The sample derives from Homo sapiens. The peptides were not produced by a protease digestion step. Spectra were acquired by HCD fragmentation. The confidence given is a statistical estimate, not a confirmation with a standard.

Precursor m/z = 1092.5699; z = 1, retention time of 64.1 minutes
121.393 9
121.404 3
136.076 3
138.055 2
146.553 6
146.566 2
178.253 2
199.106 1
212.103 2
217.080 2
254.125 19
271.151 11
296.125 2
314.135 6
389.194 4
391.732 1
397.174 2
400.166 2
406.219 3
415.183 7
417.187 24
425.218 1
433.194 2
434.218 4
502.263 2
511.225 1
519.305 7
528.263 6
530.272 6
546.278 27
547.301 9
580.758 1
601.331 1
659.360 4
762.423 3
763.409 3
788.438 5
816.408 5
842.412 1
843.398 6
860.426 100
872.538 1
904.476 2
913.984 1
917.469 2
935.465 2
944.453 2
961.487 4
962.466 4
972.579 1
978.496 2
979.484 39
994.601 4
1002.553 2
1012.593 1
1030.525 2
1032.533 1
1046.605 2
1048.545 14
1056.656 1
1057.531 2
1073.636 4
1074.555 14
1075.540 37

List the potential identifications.
NRYLPTDTL
Probability: 99%

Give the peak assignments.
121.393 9 unknown
121.404 3 unknown
136.076 3 imm(Y)
138.055 2 unknown
146.553 6 unknown
146.566 2 unknown
178.253 2 unknown
199.106 1 internal PT
212.103 2 unknown
217.080 2 internal TD
254.125 19 unknown
271.151 11 b2
296.125 2 internal PTD-H2O
314.135 6 internal PTD
389.194 4 unknown
391.732 1 unknown
397.174 2 unknown
400.166 2 unknown
406.219 3 a3
415.183 7 internal PTDT
417.187 24 unknown
425.218 1 unknown
433.194 2 unknown
434.218 4 b3
502.263 2 unknown
511.225 1 unknown
519.305 7 a4
528.263 6 y5-H2O
530.272 6 b4-NH3
546.278 27 y5
547.301 9 b4
580.758 1 unknown
601.331 1 unknown
659.360 4 y6
762.423 3 unknown
763.409 3 unknown
788.438 5 unknown
816.408 5 unknown
842.412 1 b7-H2O
843.398 6 b7-NH3
860.426 100 b7
872.538 1 unknown
904.476 2 unknown
913.984 1 unknown
917.469 2 unknown
935.465 2 unknown
944.453 2 b8-NH3
961.487 4 b8
962.466 4 unknown
972.579 1 unknown
978.496 2 unknown
979.484 39 unknown
994.601 4 unknown
1002.553 2 unknown
1012.593 1 unknown
1030.525 2 unknown
1032.533 1 unknown
1046.605 2 unknown
1048.545 14 unknown
1056.656 1 unknown
1057.531 2 unknown
1073.636 4 unknown
1074.555 14 prec-H2O
1075.540 37 prec-NH3

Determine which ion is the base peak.
The annotation at m/z 860.426 is b7, which stands for the first 7 residues (NRYLPTD), charge 1+.

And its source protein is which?
Activity-dependent neuroprotector homeobox protein (ADNP, Q9H2P0), residues 495 to 503.

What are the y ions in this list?
y5 and y6.